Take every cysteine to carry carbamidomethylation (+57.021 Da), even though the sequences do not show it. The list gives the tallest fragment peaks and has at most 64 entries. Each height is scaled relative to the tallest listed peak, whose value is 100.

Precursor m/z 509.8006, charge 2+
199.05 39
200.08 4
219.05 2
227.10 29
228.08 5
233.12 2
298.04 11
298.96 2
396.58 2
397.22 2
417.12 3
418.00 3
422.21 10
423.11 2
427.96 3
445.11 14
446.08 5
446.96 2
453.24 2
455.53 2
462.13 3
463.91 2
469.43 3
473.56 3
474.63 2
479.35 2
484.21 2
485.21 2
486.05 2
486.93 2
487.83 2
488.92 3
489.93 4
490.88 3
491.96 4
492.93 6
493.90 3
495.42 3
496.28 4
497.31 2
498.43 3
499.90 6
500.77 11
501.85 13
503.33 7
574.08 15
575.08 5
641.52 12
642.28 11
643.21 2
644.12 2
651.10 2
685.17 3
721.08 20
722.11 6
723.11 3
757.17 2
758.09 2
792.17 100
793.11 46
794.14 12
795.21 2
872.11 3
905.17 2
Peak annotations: y6 = 721.08, y7 = 792.17, b2 = 227.10, b3 = 298.04, a2 = 199.05, a4 = 417.12, y4 or b4 = 445.11, y5 or b5 = 574.08, precursor-H2O++ = 500.77, y6 isotope = 722.11, y7 isotope = 793.11
Putative peptide: LIAFEGQLK (99%)
Modified residues: none
Formula: C48H79N11O13
Calculated mass: 1017.5859 Da
Precursor mass error: +0.8 ppm
Share of listed intensity explained: 60%
Cleavages seen: 2 of 8
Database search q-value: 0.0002
Neutral mass: 1017.587 Da

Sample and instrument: The digestion used trypsin. The fragments were produced by CID. Low-resolution MS/MS; allow 0.5 m/z on fragment masses.